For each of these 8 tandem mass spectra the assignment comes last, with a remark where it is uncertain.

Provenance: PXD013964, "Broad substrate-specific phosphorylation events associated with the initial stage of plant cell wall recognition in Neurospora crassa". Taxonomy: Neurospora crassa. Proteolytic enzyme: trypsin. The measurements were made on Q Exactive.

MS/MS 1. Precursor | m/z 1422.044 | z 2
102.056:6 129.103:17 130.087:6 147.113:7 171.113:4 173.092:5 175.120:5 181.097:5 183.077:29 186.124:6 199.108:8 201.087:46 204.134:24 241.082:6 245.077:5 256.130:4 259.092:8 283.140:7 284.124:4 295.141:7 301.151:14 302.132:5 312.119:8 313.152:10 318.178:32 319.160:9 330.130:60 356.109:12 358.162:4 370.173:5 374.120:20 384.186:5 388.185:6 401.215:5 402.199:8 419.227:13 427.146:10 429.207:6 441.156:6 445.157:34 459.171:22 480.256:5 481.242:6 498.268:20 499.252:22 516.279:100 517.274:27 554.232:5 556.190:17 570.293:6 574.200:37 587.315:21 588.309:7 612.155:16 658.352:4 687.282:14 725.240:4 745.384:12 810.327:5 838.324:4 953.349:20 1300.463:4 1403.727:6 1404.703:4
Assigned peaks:
y1 +K	147.113
y2 +G	204.134
y3 +N	318.178
y4 +T	419.227
y5 +P	516.279
y6 +A	587.315
y7 +A	658.352
y8 +S	745.384
b5	612.155
b6 +L	725.240
b7 +I	838.324
b8 +D	953.349
y1-H2O	129.103
y1-NH3	130.087
y2-H2O	186.124
y3-NH3	301.151
y4-H2O	401.215
y4-NH3	402.199
y5-H2O	498.268
y5-NH3	499.252
y6-NH3	570.293
b11-H3PO4	1300.463
a7	810.327
int. PTN-H2O	295.141
int. AEE-H2O	312.119
int. PTN	313.152
int. AEE	330.130
int. EED-H2O	356.109
int. EDL	358.162
int. PTNG	370.173
int. EED	374.120
int. APTN	384.186
int. AEED	445.157
imm E	102.056
Top candidate: S[Phospho]AEEDLIDYS[Phospho]DDELNNDSAAPTNGK [more likely than not, 70%] or S[Phospho]AEEDLIDY[Phospho]SDDELNNDSAAPTNGK [less likely, 25%]
The fragments leave the site open.

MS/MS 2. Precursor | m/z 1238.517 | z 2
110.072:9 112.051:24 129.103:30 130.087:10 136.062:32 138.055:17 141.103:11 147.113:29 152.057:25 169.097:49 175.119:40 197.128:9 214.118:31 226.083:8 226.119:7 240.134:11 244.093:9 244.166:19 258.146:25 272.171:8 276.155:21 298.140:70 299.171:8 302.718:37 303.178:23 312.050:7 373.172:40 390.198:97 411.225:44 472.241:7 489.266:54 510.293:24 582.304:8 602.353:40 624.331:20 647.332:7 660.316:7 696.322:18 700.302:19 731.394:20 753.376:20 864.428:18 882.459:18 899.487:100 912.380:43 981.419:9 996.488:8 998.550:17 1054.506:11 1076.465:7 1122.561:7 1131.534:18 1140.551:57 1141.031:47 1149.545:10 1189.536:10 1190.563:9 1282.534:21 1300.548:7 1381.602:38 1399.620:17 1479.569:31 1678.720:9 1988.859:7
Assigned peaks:
y1 +K	147.113
y2 +E	276.155
y3 +N	390.198
y4 +V	489.266
y5 +L	602.353
y6 +E	731.394
y8 +PA	899.487
y9 +V	998.550
y1-H2O	129.103
y1-NH3	130.087
y2-H2O	258.146
y3-NH3	373.172
y4-NH3	472.241
y8-NH3	882.459
b8-H3PO4	700.302
b10-H3PO4	912.380
b15-H3PO4	1479.569
b20-H3PO4	1988.859
parent-H3PO4²⁺	1189.536
int. PAE	298.140
int. PAEL	411.225
int. PAELV	510.293
int. PAELVN	624.331
Top candidate: GDSS[Phospho]AGSRPDSAT[Phospho]EVPAELVNEK [less likely, 30%] or GDSS[Phospho]AGSRPDS[Phospho]ATEVPAELVNEK [less likely, 20%] or GDS[Phospho]SAGSRPDSAT[Phospho]EVPAELVNEK [less likely, 20%] or GDS[Phospho]SAGSRPDS[Phospho]ATEVPAELVNEK [less likely, 15%]
The fragments leave the site open.

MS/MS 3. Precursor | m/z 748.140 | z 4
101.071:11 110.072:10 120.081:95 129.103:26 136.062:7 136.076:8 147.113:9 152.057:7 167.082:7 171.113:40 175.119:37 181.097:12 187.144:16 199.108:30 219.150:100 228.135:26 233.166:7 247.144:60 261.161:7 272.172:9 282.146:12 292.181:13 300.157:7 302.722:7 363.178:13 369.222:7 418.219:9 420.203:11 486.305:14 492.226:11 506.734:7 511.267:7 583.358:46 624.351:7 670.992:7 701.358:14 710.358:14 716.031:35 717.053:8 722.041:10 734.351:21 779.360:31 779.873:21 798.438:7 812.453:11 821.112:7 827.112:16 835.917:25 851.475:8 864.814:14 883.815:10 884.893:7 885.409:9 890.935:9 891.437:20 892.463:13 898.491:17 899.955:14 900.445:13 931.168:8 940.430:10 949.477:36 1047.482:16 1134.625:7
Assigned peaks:
y1 +R	175.119
y4 +PLT	486.305
y5 +P	583.358
y5²⁺	292.181
y7 +QT	812.453
b2 +TP	199.108
b3 +T	300.157
b2-H2O	181.097
b3-H2O	282.146
b16-H2O²⁺	900.445
a2	171.113
imm Q	101.071
Top candidate: TPTIS[Phospho]LTRPTETSRPVTATSQTPPLTR [less likely, 20%] or TPTISLTRPTETSRPVTATS[Phospho]QTPPLTR [less likely, 5%] or TPTISLTRPT[Phospho]ETSRPVTATSQTPPLTR [less likely, 5%] or TPTISLTRPTETS[Phospho]RPVTATSQTPPLTR [less likely, 5%]
The fragments leave the site open.

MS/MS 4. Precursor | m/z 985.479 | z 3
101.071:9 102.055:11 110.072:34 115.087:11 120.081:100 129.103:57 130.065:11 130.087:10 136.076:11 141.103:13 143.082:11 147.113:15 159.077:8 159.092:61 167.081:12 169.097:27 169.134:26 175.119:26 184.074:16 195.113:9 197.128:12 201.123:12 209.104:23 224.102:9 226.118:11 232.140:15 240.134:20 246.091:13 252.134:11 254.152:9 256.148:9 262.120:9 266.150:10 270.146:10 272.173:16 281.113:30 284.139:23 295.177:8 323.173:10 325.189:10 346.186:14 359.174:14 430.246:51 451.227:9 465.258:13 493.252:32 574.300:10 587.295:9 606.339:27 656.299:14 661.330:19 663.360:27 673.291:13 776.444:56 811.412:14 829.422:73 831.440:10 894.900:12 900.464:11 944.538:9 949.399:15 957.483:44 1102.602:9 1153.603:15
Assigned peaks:
y1 +K	147.113
y3 +PW	430.246
y5 +GS	574.300
y6 +S	661.330
y8 +PA	829.422
y9 +A	900.464
y10 +G	957.483
y12 +PV	1153.603
b2 +AA	143.082
b6	493.252
b7 +I	606.339
b8 +G	663.360
b9 +L	776.444
b11 +PA	944.538
y1-H2O	129.103
y1-NH3	130.087
y8-H2O	811.412
a2	115.087
a6	465.258
int. PA-CO	141.103
int. GT	159.077
int. PA	169.097
int. PV-CO	169.134
int. PV	197.128
int. AH	209.104
int. GAP	226.118
int. APA	240.134
int. PAT-H2O	252.134
int. PVG	254.152
int. PAT	270.146
int. PW	284.139
int. PVGA	325.189
imm H	110.072
imm W	159.092
Top candidate: AAAAAHIGLPATSTWGTGS[Phospho]PVGAPASGSPWK [about even, 60%] or AAAAAHIGLPATS[Phospho]TWGTGSPVGAPASGSPWK [less likely, 10%] or AAAAAHIGLPATSTWGT[Phospho]GSPVGAPASGSPWK [less likely, 5%] or AAAAAHIGLPATST[Phospho]WGTGSPVGAPASGSPWK [less likely, 5%]
The fragments leave the site open.

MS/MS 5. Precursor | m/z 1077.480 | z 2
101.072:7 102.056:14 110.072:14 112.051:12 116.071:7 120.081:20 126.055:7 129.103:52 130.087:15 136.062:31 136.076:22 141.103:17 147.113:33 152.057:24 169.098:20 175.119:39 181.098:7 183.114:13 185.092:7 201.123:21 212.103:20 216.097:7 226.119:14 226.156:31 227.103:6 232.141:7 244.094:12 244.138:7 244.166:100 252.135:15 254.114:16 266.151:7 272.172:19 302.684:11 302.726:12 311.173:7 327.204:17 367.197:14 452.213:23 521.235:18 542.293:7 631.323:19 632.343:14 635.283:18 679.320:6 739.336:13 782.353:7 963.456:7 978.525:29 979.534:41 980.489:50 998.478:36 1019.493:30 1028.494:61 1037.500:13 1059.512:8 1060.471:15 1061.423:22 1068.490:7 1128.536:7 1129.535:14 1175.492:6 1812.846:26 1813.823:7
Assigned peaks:
y1 +K	147.113
y2 +P	244.166
y1-H2O	129.103
y1-NH3	130.087
y2-H2O	226.156
y3-H3PO4	327.204
y6-H3PO4	542.293
y18-H3PO4	1813.823
b18-H3PO4	1812.846
a1	102.056
parent-H3PO4²⁺	1028.494
parent-H2O²⁺	1068.490
int. ASG	216.097
Top candidate: EIERLEAEEAGEASGSAT[Phospho]PK [more likely than not, 80%]

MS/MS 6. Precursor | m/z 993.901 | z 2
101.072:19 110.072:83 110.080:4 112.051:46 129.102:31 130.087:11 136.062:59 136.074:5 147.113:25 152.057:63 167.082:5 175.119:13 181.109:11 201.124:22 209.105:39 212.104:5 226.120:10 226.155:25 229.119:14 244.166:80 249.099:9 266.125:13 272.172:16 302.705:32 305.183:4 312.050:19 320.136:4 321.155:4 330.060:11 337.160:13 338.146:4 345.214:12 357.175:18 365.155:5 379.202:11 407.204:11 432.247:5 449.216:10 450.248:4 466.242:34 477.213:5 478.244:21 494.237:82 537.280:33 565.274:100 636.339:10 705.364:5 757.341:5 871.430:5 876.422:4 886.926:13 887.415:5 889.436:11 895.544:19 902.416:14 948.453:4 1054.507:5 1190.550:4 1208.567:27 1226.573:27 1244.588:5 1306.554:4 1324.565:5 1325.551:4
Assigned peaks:
y1 +K	147.113
y2 +P	244.166
y3 +T	345.214
y4 +S	432.247
y6 +GF	636.339
b2 +DI	229.119
b3 +Q	357.175
b4 +H	494.237
b5 +A	565.274
y1-H2O	129.102
y1-NH3	130.087
y2-H2O	226.155
y7-H3PO4	705.364
y9-H3PO4	889.436
y13-H3PO4	1324.565
b4-NH3	477.213
b9-H3PO4	902.416
a2	201.124
a4	466.242
a5	537.280
int. HA-CO	181.109
int. HA	209.105
int. NP	212.104
int. APG	226.120
int. QH	266.125
int. QHA	337.160
int. IQHA	450.248
imm Q	101.072
imm H	110.072
Top candidate: DIQHAPGS[Phospho]NPSS[Phospho]GFSTPK [about even, 50%] or DIQHAPGS[Phospho]NPS[Phospho]SGFSTPK [about even, 45%] or DIQHAPGSNPS[Phospho]S[Phospho]GFSTPK [less likely, 5%]
The fragments leave the site open.

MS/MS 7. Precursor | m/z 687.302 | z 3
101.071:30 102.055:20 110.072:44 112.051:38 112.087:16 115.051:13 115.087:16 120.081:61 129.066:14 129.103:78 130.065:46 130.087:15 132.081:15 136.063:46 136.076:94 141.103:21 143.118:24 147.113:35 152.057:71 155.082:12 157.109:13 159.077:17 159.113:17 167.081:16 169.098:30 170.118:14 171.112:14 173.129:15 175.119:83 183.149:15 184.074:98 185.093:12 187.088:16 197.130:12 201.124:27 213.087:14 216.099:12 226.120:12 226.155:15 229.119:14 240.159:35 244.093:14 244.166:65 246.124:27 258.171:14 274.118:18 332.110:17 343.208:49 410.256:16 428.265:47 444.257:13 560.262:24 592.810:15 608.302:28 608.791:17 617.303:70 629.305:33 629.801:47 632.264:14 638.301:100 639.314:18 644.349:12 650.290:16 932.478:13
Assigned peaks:
y1 +K	147.113
y3²⁺ +GL	159.113
y12²⁺	592.810
b2 +SW	274.118
y1-H2O	129.103
y1-NH3	130.087
a2	246.124
imm H	110.072
imm F	120.081
Top candidate: SWSS[Phospho]SSSSPFSHSSAGPGLK [less likely, 10%] or SWSSSSSS[Phospho]PFSHSSAGPGLK [less likely, 10%] or SWS[Phospho]SSSSSPFSHSSAGPGLK [less likely, 10%] or SWSSS[Phospho]SSSPFSHSSAGPGLK [less likely, 5%]
The fragments leave the site open.

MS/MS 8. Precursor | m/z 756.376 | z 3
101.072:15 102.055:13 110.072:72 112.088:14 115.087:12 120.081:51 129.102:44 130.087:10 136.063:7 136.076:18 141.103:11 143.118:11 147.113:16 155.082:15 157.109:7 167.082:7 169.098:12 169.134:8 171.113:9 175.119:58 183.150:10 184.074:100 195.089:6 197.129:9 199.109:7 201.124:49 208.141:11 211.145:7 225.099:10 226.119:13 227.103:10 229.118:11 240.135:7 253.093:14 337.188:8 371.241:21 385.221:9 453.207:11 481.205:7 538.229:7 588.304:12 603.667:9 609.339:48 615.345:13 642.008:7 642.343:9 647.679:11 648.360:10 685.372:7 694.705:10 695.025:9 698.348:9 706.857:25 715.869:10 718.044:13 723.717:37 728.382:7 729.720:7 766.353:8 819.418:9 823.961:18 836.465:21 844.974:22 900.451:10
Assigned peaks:
y1 +R	175.119
y3 +PV	371.241
b2 +DI	229.118
b4 +DH	481.205
b5 +G	538.229
y1-H2O	157.109
y6-NH3	609.339
y16-H3PO4²⁺	844.974
a2	201.124
a4	453.207
parent-H3PO4³⁺	723.717
imm H	110.072
imm R-NH3	112.088
Top candidate: DIDHGMISVRPPS[Phospho]RPASPVR [about even, 45%] or DIDHGMIS[Phospho]VRPPSRPASPVR [less likely, 30%] or DIDHGMISVRPPSRPAS[Phospho]PVR [less likely, 15%]
The fragments leave the site open.